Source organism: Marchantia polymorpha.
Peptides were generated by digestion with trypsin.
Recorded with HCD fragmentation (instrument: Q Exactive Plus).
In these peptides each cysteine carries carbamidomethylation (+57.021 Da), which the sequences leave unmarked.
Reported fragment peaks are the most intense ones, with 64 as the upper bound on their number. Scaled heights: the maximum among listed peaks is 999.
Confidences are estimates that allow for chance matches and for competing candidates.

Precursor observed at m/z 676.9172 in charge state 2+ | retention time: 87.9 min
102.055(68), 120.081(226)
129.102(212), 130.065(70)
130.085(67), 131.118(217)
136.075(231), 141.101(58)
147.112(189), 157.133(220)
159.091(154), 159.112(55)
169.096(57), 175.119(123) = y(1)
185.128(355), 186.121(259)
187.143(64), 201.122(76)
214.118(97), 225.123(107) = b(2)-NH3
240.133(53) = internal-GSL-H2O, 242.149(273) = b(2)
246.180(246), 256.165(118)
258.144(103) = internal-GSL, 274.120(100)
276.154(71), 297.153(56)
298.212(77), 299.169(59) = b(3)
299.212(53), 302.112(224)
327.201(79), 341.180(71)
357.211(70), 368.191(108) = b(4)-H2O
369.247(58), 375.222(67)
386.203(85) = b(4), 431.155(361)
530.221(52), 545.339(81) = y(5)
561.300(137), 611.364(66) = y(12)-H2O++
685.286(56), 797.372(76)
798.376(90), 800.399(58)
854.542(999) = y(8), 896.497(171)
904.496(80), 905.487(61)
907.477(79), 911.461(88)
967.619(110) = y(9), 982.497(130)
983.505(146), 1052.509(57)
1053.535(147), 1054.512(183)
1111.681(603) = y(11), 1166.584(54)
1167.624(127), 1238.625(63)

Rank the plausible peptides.
1) LQGSLPLVSLVAR [high, 99%]

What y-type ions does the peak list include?
y1, y5, y8, y9 and y11.